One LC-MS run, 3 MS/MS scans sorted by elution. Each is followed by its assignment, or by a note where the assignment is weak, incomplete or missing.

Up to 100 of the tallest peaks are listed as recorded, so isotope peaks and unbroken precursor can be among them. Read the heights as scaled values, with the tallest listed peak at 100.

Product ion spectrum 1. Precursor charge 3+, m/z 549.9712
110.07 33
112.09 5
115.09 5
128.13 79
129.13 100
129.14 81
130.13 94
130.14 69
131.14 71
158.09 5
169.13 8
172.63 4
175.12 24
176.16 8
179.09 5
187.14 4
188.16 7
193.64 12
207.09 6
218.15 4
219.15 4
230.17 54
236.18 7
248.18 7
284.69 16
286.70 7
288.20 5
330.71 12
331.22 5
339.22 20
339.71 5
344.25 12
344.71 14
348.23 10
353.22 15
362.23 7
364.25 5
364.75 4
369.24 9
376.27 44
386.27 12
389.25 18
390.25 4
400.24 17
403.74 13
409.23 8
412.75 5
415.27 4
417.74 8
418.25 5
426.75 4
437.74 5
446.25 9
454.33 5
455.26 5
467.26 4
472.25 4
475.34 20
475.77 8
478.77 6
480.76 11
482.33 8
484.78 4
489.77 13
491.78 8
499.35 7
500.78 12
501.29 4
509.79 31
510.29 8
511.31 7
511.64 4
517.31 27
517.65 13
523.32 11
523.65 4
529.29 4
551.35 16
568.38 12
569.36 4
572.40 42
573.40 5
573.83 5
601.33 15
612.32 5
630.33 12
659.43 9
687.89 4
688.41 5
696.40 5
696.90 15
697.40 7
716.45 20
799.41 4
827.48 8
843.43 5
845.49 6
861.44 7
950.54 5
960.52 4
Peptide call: (+229.16)-RIS(+79.97)HEGSPVK(+229.16) (99%)
Formula: C63[13C]8H121N18[15N]2O22P
Error: +0.4 ppm
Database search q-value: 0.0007
From protein: DISP complex protein LRCH3 (LRCH3, Q96II8)
Protein positions: 413-422
Organism: Homo sapiens
Peaks accounted for: 110.07 = immonium H | 112.09 = immonium R-17 | 128.13 = reporter ion | 129.13 = reporter ion | 129.14 = reporter ion | 130.13 = reporter ion | 130.14 = reporter ion | 131.14 = reporter ion | 193.64 = b1^2 | 230.17 = tag ion | 284.69 = b3-98^2 | 286.70 = y3^2 | 353.22 = b4-98^2 | 376.27 = y1 | 386.27 = b1 | 417.74 = b5-98^2 | 418.25 = b5-98^2 13C | 446.25 = b6-98^2 | 475.34 = y2 | 482.33 = b2-17 | 489.77 = b7-98^2 | 491.78 = y7^2 | 499.35 = b2 | 517.31 = p-98^3 | 517.65 = p-98^3 13C | 568.38 = b3-98 | 572.40 = y3 | 573.40 = y3 13C | 659.43 = y4 | 716.45 = y5 | 827.48 = y6-18 | 845.49 = y6

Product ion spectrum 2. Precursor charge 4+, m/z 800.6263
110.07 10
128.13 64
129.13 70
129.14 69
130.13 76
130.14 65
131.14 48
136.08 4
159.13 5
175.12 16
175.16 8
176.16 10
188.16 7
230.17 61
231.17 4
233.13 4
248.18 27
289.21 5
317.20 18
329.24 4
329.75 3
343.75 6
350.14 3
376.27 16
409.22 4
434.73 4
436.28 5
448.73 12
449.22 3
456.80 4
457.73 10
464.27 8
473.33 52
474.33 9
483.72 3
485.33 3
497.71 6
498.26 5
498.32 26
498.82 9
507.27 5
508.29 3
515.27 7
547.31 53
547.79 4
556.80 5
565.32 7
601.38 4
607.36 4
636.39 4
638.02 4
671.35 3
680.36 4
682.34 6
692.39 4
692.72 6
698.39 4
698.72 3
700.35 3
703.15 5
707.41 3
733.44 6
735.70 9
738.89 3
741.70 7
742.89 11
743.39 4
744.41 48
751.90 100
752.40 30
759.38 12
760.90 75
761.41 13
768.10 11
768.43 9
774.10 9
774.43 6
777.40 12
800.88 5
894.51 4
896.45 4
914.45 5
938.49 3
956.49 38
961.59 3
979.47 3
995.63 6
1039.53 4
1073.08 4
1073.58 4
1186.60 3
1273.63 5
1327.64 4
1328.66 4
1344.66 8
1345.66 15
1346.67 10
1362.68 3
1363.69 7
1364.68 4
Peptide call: (+229.16)-VK(+229.16)PET(+79.97)PPRQS(+79.97)HS(+79.97)GSIS(+79.97)PYPK(+229.16) (40%); else (+229.16)-VK(+229.16)PET(+79.97)PPRQS(+79.97)HSGS(+79.97)IS(+79.97)PYPK(+229.16) (30%); else (+229.16)-VK(+229.16)PET(+79.97)PPRQSHS(+79.97)GS(+79.97)IS(+79.97)PYPK(+229.16) (15%); else (+229.16)-VK(+229.16)PET(+79.97)PPRQS(+79.97)HS(+79.97)GS(+79.97)ISPYPK(+229.16) (10%)
From protein: Serine/arginine repetitive matrix protein 2 (SRRM2, Q9UQ35)
Protein positions: 979-998
Organism: Homo sapiens
Peaks accounted for for the first candidate: 110.07 = immonium H | 128.13 = reporter ion | 129.13 = reporter ion | 129.14 = reporter ion | 130.13 = reporter ion | 130.14 = reporter ion | 131.14 = reporter ion | 136.08 = immonium Y | 230.17 = tag ion | 231.17 = tag ion 13C | 329.24 = b1 | 343.75 = b2^2 | 376.27 = y1 | 456.80 = b4^2 | 473.33 = y2 | 474.33 = y2 13C | 498.26 = y6-18^2 | 498.32 = b5-98^2 | 498.82 = b5-98^2 13C | 507.27 = y6^2 | 547.31 = b5^2 | 636.39 = y3 | 682.34 = y10-98^2 | 733.44 = y4 | 995.63 = b5-98

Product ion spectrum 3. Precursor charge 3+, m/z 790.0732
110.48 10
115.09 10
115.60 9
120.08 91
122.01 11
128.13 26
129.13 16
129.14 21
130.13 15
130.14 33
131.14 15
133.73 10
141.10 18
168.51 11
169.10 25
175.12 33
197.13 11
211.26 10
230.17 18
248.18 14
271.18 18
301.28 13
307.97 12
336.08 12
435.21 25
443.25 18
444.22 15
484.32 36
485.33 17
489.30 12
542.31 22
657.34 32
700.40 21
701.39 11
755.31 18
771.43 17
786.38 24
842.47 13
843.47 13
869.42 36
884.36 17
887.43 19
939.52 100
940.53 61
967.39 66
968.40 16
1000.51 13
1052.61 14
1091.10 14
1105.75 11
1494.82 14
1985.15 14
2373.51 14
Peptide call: (+229.16)-SGS(+79.97)VDETLFALPAASEPVIR (80%); else (+229.16)-S(+79.97)GSVDETLFALPAASEPVIR (20%)
From protein: Reticulon-4 (RTN4, Q9NQC3)
Protein positions: 182-201
Organism: Homo sapiens
Peaks accounted for for the first candidate: 120.08 = immonium F | 128.13 = reporter ion | 129.13 = reporter ion | 129.14 = reporter ion | 130.13 = reporter ion | 130.14 = reporter ion | 131.14 = reporter ion | 141.10 = internal-PA-28 | 169.10 = internal-PA | 175.12 = y1 | 197.13 = internal-PV | 230.17 = tag ion | 271.18 = y2-17 | 443.25 = b3-98 | 484.32 = y4 | 485.33 = y4 13C | 542.31 = b4-98 | 657.34 = b5-98 | 700.40 = y6 | 755.31 = b5 | 771.43 = y7 | 786.38 = b6-98 | 842.47 = y8 | 843.47 = y8 13C | 884.36 = b6 | 887.43 = b7-98 | 939.52 = y9 | 940.53 = y9 13C | 967.39 = b7-18 | 968.40 = b7-18 13C | 1000.51 = b8-98 | 1052.61 = y10

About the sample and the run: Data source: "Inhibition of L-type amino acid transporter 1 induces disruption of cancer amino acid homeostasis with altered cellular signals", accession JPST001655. Sample origin: Homo sapiens. Conditions of this sample: material: biliary tract cancer cells; strain: KKU-213; time: 30 min; extract: Fe(III)-IMAC phosphopeptide enrichment. Proteins were subjected to digestion with trypsin. The experiment used Q Exactive as its mass spectrometer.